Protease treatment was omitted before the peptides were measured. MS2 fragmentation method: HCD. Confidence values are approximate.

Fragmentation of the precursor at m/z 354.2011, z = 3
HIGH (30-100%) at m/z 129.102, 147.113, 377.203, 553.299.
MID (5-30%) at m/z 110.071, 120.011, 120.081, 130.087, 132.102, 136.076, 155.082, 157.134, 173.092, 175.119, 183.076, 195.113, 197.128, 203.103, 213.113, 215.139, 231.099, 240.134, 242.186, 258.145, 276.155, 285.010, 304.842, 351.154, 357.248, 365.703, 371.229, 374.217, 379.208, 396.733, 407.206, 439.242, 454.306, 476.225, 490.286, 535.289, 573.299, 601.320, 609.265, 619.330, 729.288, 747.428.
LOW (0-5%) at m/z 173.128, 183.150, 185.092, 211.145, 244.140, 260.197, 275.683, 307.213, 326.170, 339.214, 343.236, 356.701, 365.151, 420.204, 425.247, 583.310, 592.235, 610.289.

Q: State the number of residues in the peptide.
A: Residues: 9.

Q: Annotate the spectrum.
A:
147.113 → y1
276.155 → y2
377.203 → y3
490.286 → y4
619.330 → y5
747.428 → y6
374.217 → y6 2+
129.102 → y1-H2O
130.087 → y1-NH3
258.145 → y2-H2O
601.320 → y5-H2O
365.703 → y6-NH3 2+
183.076 → b2-H2O
553.299 → b5-H2O
173.092 → a2
371.229 → internal IKE

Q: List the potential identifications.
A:
- EAIKEITEK (99%)
Likely also present: RSYSDPPLK (3+, m/z 354.86): b2 244.140, y2 260.197, y3 357.248, b3 407.206, y4 454.306, b5 609.265